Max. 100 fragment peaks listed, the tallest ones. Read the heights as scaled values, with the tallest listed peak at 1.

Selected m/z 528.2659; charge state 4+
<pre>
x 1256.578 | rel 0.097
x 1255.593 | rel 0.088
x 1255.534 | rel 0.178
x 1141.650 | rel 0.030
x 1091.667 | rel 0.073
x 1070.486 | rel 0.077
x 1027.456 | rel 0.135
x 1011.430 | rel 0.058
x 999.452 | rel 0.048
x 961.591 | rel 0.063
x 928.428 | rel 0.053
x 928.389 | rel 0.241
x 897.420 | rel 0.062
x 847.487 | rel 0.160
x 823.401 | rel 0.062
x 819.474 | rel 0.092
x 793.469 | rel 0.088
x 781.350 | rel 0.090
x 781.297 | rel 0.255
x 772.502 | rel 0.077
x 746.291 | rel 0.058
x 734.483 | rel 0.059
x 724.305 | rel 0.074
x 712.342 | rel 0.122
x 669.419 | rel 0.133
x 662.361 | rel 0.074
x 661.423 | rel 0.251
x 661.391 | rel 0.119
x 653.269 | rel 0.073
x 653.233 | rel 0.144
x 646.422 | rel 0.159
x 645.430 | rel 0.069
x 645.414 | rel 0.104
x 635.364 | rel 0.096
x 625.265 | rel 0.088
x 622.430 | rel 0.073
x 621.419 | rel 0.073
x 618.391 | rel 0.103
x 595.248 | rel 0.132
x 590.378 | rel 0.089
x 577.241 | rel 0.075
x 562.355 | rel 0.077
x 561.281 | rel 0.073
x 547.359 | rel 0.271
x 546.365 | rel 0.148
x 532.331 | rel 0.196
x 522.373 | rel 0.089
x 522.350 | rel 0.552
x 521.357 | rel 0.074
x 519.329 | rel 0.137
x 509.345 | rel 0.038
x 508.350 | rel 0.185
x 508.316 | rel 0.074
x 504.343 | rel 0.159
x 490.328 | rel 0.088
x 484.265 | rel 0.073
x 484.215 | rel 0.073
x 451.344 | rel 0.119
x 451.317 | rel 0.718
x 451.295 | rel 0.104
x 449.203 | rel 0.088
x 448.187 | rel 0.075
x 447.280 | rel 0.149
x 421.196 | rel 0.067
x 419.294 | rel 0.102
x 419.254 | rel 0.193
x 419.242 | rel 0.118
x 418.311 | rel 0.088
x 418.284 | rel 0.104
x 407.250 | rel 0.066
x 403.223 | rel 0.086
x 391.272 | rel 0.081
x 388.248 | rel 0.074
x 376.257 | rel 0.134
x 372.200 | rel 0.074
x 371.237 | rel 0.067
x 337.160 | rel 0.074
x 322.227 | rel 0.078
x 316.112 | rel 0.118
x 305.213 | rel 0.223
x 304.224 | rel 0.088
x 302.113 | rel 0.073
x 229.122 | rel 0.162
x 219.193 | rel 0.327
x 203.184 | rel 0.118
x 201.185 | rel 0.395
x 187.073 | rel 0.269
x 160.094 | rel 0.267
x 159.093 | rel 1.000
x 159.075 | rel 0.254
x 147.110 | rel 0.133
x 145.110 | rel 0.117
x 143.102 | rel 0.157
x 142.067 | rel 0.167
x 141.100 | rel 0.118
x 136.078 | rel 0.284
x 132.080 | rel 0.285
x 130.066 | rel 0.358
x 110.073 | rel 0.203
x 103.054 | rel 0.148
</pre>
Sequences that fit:
1. DAEEAHQFVLDWFAK[iTRAQ8plex]: 99%
Modified residues: an iTRAQ 8-plex tag on K15 | Formula: C91[13C]7H140N23[15N]O28 | Matched intensity: 32% | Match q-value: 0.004
Fragment assignments: 451.317 (y1+ +K[iTRAQ8plex]), 522.350 (y2+ +A), 669.419 (y3+ +F), 187.073 (b2+ +DA), 316.112 (b3+ +E), 781.297 (b7+), 928.389 (b8+ +F), 1027.456 (b9+ +V), 504.343 (y2-H2O+), 159.075 (a2+), 999.452 (a9+), 337.160 (internal AHQ), 110.073 (immonium H), 159.093 (immonium W), 305.213 (whole tag), 160.094 (immonium W iso1)

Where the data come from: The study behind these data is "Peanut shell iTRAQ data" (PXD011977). The sample material stems from Arachis hypogaea. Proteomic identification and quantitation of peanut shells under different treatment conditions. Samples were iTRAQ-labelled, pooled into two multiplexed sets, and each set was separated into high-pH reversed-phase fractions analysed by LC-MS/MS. Experimental condition: run type: fraction series; material: shell; extract: high-pH reversed-phase peptide fraction; itraq channels: mixed treatment conditions. Proteolytic enzyme: trypsin. MS used: TripleTOF 5600.